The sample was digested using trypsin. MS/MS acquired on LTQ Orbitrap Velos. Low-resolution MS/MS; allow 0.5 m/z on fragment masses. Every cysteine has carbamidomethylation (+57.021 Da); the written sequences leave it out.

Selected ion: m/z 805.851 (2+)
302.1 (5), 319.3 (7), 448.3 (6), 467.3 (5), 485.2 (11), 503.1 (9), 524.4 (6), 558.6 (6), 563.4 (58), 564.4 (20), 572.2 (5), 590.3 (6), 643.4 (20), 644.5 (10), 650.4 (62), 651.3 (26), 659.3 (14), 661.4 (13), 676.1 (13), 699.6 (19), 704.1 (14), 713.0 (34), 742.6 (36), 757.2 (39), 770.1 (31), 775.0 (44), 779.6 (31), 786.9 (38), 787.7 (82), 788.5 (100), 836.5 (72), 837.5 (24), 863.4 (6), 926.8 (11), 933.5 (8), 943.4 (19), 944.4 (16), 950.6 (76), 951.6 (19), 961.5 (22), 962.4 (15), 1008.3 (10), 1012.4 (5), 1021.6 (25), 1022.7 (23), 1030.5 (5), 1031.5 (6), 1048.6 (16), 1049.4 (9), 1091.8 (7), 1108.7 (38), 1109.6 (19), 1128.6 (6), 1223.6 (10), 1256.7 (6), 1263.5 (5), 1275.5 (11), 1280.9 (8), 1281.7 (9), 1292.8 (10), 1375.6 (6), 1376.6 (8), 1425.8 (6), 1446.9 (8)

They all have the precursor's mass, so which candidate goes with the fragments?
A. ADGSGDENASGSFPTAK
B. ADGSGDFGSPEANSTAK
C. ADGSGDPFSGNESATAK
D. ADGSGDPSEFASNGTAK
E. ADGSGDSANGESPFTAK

E, sequence ADGSGDSANGESPFTAK. Matching the b and y ions to the spectrum gives 12 for A, 11 for B, 8 for C, 8 for D and 19 for E.

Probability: 99%
What each peak is: 950.6: y9, 836.5: y8, 650.4: y6, 563.4: y5, 1108.7: y11, 713.0: y15++, 779.6: y7, 651.3: y6 M+1, 1021.6: y10, 837.5: y8 M+1, 961.5: b11, 643.4: b8-H2O, 564.4: y5 M+1, 951.6: y9 M+1, 1109.6: y11 M+1, 943.4: b11-H2O, 1048.6: b12, 962.4: b11 M+1, 704.1: y15-H2O++, 661.4: b8, 485.2: b6-H2O, 1275.5: b14-NH3, 644.5: b8-H2O M+1, 1223.6: y12, 1049.4: b12 M+1, 1376.6: b15-NH3, 1280.9: y13, 319.3: y3, 448.3: y4-H2O, 590.3: b7, 1031.5: b12-NH3, 1375.6: b15-H2O, 1128.6: b13-NH3, 572.2: b7-H2O, 1030.5: b12-H2O